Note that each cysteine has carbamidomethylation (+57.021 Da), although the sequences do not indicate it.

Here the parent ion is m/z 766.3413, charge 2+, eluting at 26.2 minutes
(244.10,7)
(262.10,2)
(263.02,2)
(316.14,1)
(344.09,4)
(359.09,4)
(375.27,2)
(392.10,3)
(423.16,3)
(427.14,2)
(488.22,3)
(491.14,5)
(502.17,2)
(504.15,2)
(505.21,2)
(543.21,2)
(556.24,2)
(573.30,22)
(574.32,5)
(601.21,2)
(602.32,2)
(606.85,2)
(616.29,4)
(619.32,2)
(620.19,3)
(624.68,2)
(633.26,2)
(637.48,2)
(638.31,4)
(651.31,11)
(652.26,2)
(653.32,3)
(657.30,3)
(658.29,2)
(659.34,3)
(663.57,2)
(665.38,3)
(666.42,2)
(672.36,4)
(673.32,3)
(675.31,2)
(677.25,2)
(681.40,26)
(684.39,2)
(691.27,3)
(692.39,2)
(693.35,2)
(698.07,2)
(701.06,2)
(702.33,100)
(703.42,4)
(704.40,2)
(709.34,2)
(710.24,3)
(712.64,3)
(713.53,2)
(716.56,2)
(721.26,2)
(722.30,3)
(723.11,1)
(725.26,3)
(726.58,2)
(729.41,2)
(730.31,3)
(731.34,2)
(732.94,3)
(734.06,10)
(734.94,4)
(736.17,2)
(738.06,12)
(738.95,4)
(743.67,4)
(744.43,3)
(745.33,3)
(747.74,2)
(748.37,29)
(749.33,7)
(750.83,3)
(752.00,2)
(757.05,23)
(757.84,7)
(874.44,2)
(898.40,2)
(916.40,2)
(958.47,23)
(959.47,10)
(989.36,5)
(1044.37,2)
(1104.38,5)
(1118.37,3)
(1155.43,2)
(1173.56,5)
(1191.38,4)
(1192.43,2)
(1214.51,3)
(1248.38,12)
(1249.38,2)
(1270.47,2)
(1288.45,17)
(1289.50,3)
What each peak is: y2 +PK at 244.10; y3 +D at 359.09; y4 +E at 488.22; y5 +Q at 616.29; y6 +E at 745.33; y7 +E at 874.44; y8 +D at 989.36; y9 +D at 1104.38; y10 +S at 1191.38; y11 +G at 1248.38; y12(2+) +L at 681.40; y13(2+) +L at 738.06; b12 at 1288.45; p-H2O(2+) at 757.05; y10 M+1 at 1192.43; y11 M+1 at 1249.38; b12 M+1 at 1289.50
Best hit: GLLGSDDEEQEDPK (secure)
Molecular formula: C62H98N16O29
Theoretical neutral mass: 1530.6686 Da
Mass error: -0.3 ppm
Matched intensity: 25%
Backbone bonds with an ion: 12 of 13
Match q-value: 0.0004
Order taken from the database: P13-K14

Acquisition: Sample details: run type: standard; material: synthetic tryptic peptide pool. The instrument in this experiment was Orbitrap Fusion ETD; ions were fragmented by CID. Fragment tolerance: 0.5 m/z. The peptides are synthetic standards.